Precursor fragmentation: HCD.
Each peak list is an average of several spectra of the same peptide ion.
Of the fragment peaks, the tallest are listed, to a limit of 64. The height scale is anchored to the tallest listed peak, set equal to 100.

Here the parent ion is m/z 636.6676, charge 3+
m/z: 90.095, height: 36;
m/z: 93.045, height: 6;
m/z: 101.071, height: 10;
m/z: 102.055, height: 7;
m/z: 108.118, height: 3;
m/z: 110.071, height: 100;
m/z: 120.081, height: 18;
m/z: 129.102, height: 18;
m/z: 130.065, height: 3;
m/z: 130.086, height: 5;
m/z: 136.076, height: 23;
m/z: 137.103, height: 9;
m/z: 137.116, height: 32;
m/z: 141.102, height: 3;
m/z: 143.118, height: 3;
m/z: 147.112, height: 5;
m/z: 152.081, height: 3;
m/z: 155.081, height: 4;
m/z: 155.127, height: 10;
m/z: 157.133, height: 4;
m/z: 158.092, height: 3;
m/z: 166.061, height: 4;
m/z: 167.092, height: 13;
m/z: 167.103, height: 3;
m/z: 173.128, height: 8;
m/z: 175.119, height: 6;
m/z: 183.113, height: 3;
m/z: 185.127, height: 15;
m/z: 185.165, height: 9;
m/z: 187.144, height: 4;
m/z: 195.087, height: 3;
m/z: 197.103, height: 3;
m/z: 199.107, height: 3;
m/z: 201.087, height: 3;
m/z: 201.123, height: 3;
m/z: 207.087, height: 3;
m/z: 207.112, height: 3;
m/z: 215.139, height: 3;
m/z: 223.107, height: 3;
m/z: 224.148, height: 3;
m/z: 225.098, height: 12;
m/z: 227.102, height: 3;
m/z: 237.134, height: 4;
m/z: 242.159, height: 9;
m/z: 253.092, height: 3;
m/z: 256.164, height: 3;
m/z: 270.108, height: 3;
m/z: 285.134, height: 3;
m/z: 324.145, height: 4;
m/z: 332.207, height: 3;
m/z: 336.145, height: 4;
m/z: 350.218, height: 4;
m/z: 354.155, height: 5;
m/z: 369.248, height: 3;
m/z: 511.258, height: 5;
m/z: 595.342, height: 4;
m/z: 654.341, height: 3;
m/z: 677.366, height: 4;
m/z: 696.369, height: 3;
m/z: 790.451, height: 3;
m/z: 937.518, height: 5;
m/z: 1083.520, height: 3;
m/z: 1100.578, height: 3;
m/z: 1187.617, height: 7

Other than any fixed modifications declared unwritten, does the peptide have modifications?
Yes, this peptide has a heavy SILAC label on R11 and a heavy SILAC label on K16.

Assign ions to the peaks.
- 155.127: y1 +K[Label:13C(6)15N(2)]
- 242.159: y2 +S
- 511.258: y5 +PGD
- 677.366: y6 +R[Label:13C(6)15N(4)]
- 790.451: y7 +L
- 937.518: y8 +F
- 1100.578: y9 +Y
- 1187.617: y10 +S
- 350.218: b3 +LVH
- 137.116: y1-H2O
- 224.148: y2-H2O
- 332.207: b3-H2O
- 185.165: a2
- 155.081: PG internal
- 197.103: HS-CO internal
- 207.087: HS-H2O internal
- 225.098: HS internal
- 237.134: VH internal
- 270.108: PGD internal
- 285.134: FH internal
- 110.071: imm(H)
- 120.081: imm(F)
- 136.076: imm(Y)

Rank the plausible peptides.
LVHSFHSYFLR[Label:13C(6)15N(4)]PGDSK[Label:13C(6)15N(2)]
Posterior probability: 99%

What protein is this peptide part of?
Acyl-CoA thioesterase 2 (tesB, P0AGG2), residues 56 to 71.

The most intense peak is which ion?
m/z 110.071 is due to imm(H), that is, the immonium ion of histidine.

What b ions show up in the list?
b3.

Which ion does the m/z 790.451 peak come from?
Ion: y7. m/z: 790.451. Corresponds to the last 7 residues (LRPGDSK), charge 1+.